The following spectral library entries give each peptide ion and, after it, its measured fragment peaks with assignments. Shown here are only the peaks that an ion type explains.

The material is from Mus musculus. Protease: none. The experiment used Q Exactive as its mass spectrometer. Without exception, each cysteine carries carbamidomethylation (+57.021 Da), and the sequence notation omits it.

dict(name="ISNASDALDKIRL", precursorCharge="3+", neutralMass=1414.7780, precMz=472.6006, mz=np.array([132.102,158.092,173.128,186.087,201.123,202.082,256.091,273.118,274.101,288.202,401.286,529.381,599.330,642.847,644.410,757.491,828.527,943.553,1012.568,1030.587,1101.622,1198.643,1215.665,1267.667,1285.676,1302.697]), relInt=np.array([31,7,18,6,10,16,2,6,4,6,6,13,3,5,18,14,26,16,4,51,37,10,48,6,19,100]), annotation=["y1","int(NA-CO)","a2","int(NA)","b2","int(SN)","int(ASD-H2O)","int(SNA)","int(ASD)","y2","y3","y4","y11-H2O^2","b12^2","y5","y6","y7","y8","y9-H2O","y9","y10","y11-NH3","y11","b12-NH3","y12-NH3","y12"])
Posterior probability: 0.99

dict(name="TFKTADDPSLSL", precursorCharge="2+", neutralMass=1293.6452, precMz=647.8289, mz=np.array([120.081,132.102,201.123,219.132,221.128,249.123,516.305,664.322,761.346,779.355,945.425,963.435,1058.501,1076.524,1163.544]), relInt=np.array([100,29,66,63,25,10,9,10,9,31,48,31,13,18,18]), annotation=["imm F","y1","y2-H2O","y2","a2","b2","y5","b6","b7-H2O","b7","b9-H2O","b9","b10-H2O","b10","b11"])
Posterior probability: 0.99